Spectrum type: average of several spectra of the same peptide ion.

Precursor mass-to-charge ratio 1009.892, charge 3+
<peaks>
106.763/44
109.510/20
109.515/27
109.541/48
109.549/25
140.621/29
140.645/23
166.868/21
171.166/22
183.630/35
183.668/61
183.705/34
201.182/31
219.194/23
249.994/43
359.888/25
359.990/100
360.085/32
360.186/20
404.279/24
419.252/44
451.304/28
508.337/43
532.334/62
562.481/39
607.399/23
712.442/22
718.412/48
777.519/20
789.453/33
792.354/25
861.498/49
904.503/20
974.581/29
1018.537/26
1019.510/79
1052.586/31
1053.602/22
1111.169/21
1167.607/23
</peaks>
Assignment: (itraq8)-NIWAN(deam)DFAASLSTLQALEGIVGK(itraq8)
Posterior probability: 0.85
Close rivals: (itraq8)-NIWANDFAASLSTLQ(deam)ALEGIVGK(itraq8), probability 0.05
PTMs: an iTRAQ 8-plex tag on the N-terminus, deamidation on N5 and an iTRAQ 8-plex tag on K23
Molecular formula: C123[13C]14H219N33[15N]2O41
Bond coverage: 10 of 22
Annotation (first sequence): 451.304 [y1 +K(itraq8)] | 508.337 [y2 +G] | 607.399 [y3 +V] | 777.519 [y5 +GI] | 419.252 [b1 +(itraq8)-N] | 532.334 [b2 +I] | 718.412 [b3 +W] | 789.453 [b4 +A] | 904.503 [b5 +N(deam)] | 1019.510 [b6 +D] | 1053.602 [y18-18(2+)]

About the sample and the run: The sample was prepared from Arabidopsis thaliana. Fragmentation by HCD.